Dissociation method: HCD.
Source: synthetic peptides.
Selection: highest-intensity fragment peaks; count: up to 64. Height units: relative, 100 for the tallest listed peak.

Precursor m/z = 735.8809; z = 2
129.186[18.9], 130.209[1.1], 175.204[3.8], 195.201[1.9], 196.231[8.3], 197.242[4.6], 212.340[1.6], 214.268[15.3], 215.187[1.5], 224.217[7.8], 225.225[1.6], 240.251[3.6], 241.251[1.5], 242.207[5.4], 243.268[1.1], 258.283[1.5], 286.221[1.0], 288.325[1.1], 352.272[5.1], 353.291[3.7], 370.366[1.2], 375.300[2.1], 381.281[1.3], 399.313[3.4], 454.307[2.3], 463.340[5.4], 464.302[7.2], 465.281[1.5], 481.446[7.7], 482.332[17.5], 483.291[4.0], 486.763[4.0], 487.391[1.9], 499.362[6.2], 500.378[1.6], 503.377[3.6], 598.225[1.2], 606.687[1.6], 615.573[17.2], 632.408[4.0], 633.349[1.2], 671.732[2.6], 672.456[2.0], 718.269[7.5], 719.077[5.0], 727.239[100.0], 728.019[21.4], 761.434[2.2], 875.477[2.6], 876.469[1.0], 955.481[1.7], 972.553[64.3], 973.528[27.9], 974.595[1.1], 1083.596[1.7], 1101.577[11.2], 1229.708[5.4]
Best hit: QIKEPNEEQSLR - tentative
Ion assignments: none made